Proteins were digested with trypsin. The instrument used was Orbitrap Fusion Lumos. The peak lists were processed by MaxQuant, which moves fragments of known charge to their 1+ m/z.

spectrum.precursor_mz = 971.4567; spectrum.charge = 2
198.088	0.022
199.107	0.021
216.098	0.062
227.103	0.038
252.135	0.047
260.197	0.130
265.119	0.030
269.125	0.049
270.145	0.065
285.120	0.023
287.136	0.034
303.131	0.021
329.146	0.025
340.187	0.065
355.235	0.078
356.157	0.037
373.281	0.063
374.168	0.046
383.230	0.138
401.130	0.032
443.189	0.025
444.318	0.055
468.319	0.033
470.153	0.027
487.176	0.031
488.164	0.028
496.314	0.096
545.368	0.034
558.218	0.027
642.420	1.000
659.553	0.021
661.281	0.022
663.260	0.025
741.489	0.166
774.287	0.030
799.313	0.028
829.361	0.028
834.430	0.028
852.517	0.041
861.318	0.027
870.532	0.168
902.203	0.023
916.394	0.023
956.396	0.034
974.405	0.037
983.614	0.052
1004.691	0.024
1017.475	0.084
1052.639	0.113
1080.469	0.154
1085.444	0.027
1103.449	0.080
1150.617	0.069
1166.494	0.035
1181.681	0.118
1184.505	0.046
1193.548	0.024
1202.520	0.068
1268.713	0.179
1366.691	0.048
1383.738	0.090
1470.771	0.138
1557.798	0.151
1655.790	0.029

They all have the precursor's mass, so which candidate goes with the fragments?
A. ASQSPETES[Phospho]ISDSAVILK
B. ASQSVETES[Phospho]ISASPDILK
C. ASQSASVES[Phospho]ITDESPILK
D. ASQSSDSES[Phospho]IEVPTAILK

D
Matching the b and y ions to the spectrum gives 5 for A, 5 for B, 5 for C and 14 for D.

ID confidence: confident, 99%
Labelled peaks: 198.088 int(SQ-H2O); 199.107 int(PT); 216.098 int(SQ); 252.135 int(PTA-H2O); 260.197 y2+; 269.125 b3-H2O+; 270.145 int(PTA); 285.120 int(SQS-H2O); 287.136 b3+; 303.131 int(SQS); 356.157 b4-H2O+; 373.281 y3+; 374.168 b4+; 383.230 int(PTAI); 443.189 b5-H2O+; 444.318 y4+; 496.314 int(PTAIL); 545.368 y5+; 558.218 b6-H2O+; 642.420 y6+; 663.260 b7+; 741.489 y7+; 774.287 b8-H2O+; 852.517 y8-H2O+; 861.318 b9-H3PO4+; 870.532 y8+; 974.405 b10-H3PO4+; 983.614 y9+; 1052.639 y10-H3PO4+; 1103.449 b11-H3PO4+; 1150.617 y10+; 1181.681 y11-H3PO4+; 1202.520 b12-H3PO4+; 1268.713 y12-H3PO4+; 1366.691 y12+; 1383.738 y13-H3PO4+; 1470.771 y14-H3PO4+; 1557.798 y15-H3PO4+; 1655.790 y15+